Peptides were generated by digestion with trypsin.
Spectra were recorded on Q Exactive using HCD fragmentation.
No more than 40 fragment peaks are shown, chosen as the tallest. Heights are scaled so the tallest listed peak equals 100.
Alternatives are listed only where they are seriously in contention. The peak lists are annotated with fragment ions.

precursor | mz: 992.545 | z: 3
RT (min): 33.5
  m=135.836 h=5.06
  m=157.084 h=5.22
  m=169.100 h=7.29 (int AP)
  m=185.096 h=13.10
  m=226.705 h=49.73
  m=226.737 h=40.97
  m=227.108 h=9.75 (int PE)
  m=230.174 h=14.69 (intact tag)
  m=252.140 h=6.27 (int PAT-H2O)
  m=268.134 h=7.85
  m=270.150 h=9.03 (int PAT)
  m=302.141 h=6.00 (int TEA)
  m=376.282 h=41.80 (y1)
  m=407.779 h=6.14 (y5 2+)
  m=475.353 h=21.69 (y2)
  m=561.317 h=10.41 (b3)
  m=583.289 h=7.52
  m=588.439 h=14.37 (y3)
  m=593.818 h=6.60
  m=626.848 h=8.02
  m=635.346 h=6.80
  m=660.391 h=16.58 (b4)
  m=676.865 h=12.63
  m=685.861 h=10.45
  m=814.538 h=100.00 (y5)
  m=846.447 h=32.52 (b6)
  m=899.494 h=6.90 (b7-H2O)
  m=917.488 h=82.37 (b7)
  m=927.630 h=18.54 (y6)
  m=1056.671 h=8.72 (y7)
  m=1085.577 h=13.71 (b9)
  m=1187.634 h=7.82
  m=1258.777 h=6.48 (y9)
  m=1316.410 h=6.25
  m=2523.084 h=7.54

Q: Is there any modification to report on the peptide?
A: Yes, it carries a TMT 6/10/11-plex tag on the N-terminus and a TMT 6/10/11-plex tag on K24.

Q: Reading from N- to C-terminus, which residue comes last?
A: Lysine, written K.

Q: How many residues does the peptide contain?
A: 24 residues long.

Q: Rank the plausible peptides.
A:
1) (tmt)-TTEVGEAPATTTEAETTELPEIVK(tmt) 99%

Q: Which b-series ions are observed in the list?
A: b3, b4, b6, b7 and b9.

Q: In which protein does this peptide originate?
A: Protein CURVATURE THYLAKOID 1B, chloroplastic (CURT1B, Q8LCA1), residues 65 to 88; number of other genes with the same peptide: 1.

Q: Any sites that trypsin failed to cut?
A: No missed sites.